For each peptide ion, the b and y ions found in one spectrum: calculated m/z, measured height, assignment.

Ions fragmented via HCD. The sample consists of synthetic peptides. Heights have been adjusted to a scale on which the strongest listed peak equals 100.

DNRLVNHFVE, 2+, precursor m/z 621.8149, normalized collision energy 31
148.060	3.0 y1
247.129	4.0 y2
386.178	2.0 b3
394.197	2.0 y3
425.220	100.0 b7^2
498.754	62.0 b8^2
499.262	27.0 b4
531.256	4.0 y4
548.288	26.0 b9^2
564.301	10.0 y9^2
598.331	7.0 b5
645.299	3.0 y5
712.374	27.0 b6
849.433	27.0 b7
996.501	3.0 b8

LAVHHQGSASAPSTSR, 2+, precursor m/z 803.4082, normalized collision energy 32
185.128	8.0 b2
421.256	46.0 b4
547.283	26.0 y5
558.315	25.0 b5
593.284	66.0 y12^2
618.321	13.0 y6
661.813	80.0 y13^2
686.373	19.0 b6
705.353	11.0 y7
711.348	27.0 y14^2
743.395	10.0 b7
746.866	13.0 y15^2
863.422	12.0 y9
901.464	10.0 b9
920.443	80.0 y10
1048.502	100.0 y11
1185.561	95.0 y12
1322.620	10.0 y13

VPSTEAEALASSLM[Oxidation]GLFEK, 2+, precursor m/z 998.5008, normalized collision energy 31
147.113	26.0 y1
197.128	48.0 b2
276.155	26.0 y2
284.160	25.0 b3
385.208	19.0 b4
423.224	70.0 y3
514.251	43.0 b5
536.308	11.0 y4
585.288	33.0 b6
593.329	63.0 y5
714.330	37.0 b7
740.365	34.0 y6
785.368	48.0 b8
853.449	24.0 y7
898.452	23.0 b9
940.481	48.0 y8
948.967	26.0 y18^2
969.489	16.0 b10
1027.513	76.0 y9
1098.550	100.0 y10
1211.634	63.0 y11
1256.637	8.0 b13
1282.671	59.0 y12
1482.751	33.0 y14
1611.793	11.0 y15
1799.873	14.0 y17

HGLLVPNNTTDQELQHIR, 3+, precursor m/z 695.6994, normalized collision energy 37
175.119	21.0 y1
195.088	35.0 b2
213.135	3.0 y3^2
288.203	15.0 y2
308.172	36.0 b3
333.706	2.0 y5^2
421.256	53.0 b4
423.235	2.0 b8^2
425.262	26.0 y3
473.759	2.0 b9^2
519.770	1.0 y8^2
520.324	100.0 b5
553.320	23.0 y4
617.377	1.0 b6
666.405	28.0 y5
731.420	10.0 b7
783.387	5.0 y13^2
795.447	18.0 y6
845.463	4.0 b8
889.463	2.0 y15^2
923.506	25.0 y7
1038.533	27.0 y8
1139.580	22.0 y9
1162.585	2.0 b11
1240.628	7.0 y10
1354.671	5.0 y11
1468.714	2.0 y12
1565.767	5.0 y13

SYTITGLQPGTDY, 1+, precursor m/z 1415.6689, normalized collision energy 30
251.103	5.0 b2
297.108	4.0 y2
352.150	17.0 b3
398.156	2.0 y3
455.177	2.0 y4
465.234	4.0 b4
552.230	100.0 y5
566.282	5.0 b5
623.304	8.0 b6
680.289	7.0 y6
736.388	4.0 b7
864.446	4.0 b8

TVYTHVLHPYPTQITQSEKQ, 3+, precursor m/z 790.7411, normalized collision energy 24
147.076	5.4 y1
201.123	51.4 b2
275.171	13.5 y2
364.187	8.1 b3
404.214	2.7 y3
465.234	5.4 b4
476.256	21.6 b8^2
491.246	8.1 y4
524.782	10.8 b9^2
580.301	40.6 y10^2
602.293	8.1 b5
606.314	81.1 b10^2
619.305	5.4 y5
701.362	16.2 b6
705.364	5.4 b12^2
710.359	54.1 y12^2
720.352	16.2 y6
769.394	16.2 b13^2
778.889	8.1 y13^2
814.446	16.2 b7
825.936	13.5 b14^2
833.436	5.4 y7
835.431	8.1 y14^2
876.459	8.1 b15^2
884.965	13.5 y15^2
940.489	10.8 b16^2
951.505	43.2 b8
953.495	27.0 y16^2
984.005	8.1 b17^2
1004.018	27.0 y17^2
1048.526	27.0 b18^2
1062.543	5.4 y9
1085.550	100.0 y18^2
1112.573	8.1 b19^2
1159.595	78.4 y10
1211.621	16.2 b10
1322.659	5.4 y11
1419.711	16.2 y12
1556.770	2.7 y13

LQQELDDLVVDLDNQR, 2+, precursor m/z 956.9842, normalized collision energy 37
175.119	27.0 y1
242.150	56.0 b2
303.178	10.0 y2
370.208	18.0 b3
417.220	88.0 y3
499.251	10.0 b4
532.247	19.0 y4
612.335	3.0 b5
645.331	100.0 y5
727.362	1.0 b6
760.358	46.0 y6
842.389	7.0 b7
859.427	63.0 y7
958.495	52.0 y8
1054.542	3.0 b9
1071.579	38.0 y9
1186.606	28.0 y10
1301.633	38.0 y11
1414.717	24.0 y12
1543.760	11.0 y13
1671.818	4.0 y14

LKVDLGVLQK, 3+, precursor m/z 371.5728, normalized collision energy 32
147.113	48.0 y1
194.631	7.0 y3^2
228.644	16.0 b4^2
242.186	19.0 b2
244.166	19.0 y4^2
275.171	42.0 y2
285.186	4.0 b5^2
341.255	7.0 b3
388.255	100.0 y3
456.282	38.0 b4
487.324	19.0 y4
544.345	37.0 y5
569.366	3.0 b5
626.387	18.0 b6
657.429	3.0 y6
725.456	4.0 b7
772.456	4.0 y7
871.525	1.0 y8

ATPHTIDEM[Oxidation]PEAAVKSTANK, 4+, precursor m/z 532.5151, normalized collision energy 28
147.113	4.0 y1
173.092	23.0 b2
261.156	3.0 y2
324.687	1.0 y6^2
372.540	13.0 y11^3
421.552	4.0 y12^3
433.206	3.0 b8^2
445.259	9.0 y9^2
506.724	4.0 b9^2
509.780	4.0 y10^2
520.273	8.0 y5
558.306	100.0 y11^2
619.972	8.0 y17^3
631.824	8.0 y12^2
648.367	7.0 y6
652.323	41.0 y18^3
686.005	2.0 y19^3
696.345	3.0 y13^2
736.362	6.0 b7
747.436	5.0 y7
753.859	6.0 y14^2
810.401	2.0 y15^2
818.473	4.0 y8
860.925	9.0 y16^2
865.405	12.0 b8
889.510	9.0 y9
1012.440	3.0 b9
1018.553	3.0 y10
1115.605	4.0 y11

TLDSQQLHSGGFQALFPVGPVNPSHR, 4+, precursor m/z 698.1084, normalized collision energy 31
175.119	10.0 y1
215.139	32.0 b2
248.635	2.0 y4^2
312.178	2.0 y2
330.166	11.0 b3
355.191	6.0 y6^2
399.210	1.0 y3
403.717	10.0 y7^2
417.198	2.0 b4
432.228	29.0 y8^2
481.762	4.0 y9^2
496.263	27.0 y4
530.288	80.0 y10^2
545.257	2.0 b5
562.770	3.0 b11^2
603.823	26.0 y11^2
610.306	20.0 y5
636.304	4.0 b12^2
660.365	2.0 y12^2
673.315	2.0 b6
695.883	2.0 y13^2
700.334	18.0 b13^2
735.852	36.0 b14^2
786.399	2.0 b7
792.394	5.0 b15^2
806.427	43.0 y7
863.448	72.0 y8
923.458	5.0 b8
962.517	21.0 y9
1002.514	2.0 y19^2
1059.569	100.0 y10
1067.512	1.0 b10
1124.533	3.0 b11
1206.638	13.0 y11
1271.601	5.0 b12
1319.722	2.0 y12
1399.660	1.0 b13
1470.697	3.0 b14
1583.781	2.0 b15